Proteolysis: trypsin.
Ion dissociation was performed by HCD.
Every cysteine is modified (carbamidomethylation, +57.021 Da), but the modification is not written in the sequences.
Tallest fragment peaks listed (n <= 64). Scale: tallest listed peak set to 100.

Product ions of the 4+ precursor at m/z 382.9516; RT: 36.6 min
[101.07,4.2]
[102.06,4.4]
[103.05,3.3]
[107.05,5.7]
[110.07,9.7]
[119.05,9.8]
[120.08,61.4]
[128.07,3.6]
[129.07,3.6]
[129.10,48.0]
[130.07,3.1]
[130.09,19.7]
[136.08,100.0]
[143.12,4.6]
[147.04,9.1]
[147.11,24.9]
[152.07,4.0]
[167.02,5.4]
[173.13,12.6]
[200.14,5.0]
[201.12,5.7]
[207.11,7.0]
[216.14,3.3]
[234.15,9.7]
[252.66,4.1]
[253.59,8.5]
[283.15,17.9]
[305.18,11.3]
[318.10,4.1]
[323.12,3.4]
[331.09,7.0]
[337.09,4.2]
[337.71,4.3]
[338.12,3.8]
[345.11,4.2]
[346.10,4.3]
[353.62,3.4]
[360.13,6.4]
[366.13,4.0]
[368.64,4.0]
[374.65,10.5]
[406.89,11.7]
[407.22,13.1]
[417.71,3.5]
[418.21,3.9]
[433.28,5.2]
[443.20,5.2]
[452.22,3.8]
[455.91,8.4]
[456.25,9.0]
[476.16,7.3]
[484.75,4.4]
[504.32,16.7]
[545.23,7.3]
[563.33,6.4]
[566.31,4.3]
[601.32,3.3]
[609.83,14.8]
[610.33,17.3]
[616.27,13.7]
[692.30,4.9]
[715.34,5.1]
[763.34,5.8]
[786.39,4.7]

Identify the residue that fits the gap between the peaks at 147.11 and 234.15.
Measured gap 87.04 versus residue mass 87.03: a match to serine (S).

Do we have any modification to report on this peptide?
No, none.

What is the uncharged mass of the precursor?
Computed: 1527.777 Da. Method: (m/z − 1.00728) × 4.

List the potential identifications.
- YFSERGDAVAKASK	99%

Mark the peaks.
Imm-E	102.06
Imm-F	120.08
y1-H2O	129.10
y1-NH3	130.09
Imm-Y	136.08
y1	147.11
internal AK	200.14
y2-H2O	216.14
y2	234.15
y5++	252.66
a2	283.15
y3	305.18
y7++	337.71
y12+++	406.89
y12+++ M+1	407.22
y4	433.28
y13+++	455.91
y13+++ M+1	456.25
y5	504.32
y11++	566.31
y12-NH3++	601.32
y12++	609.83
y12++ M+1	610.33

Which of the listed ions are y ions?
y1, y2, y3, y4, y5, y7, y11, y12 and y13.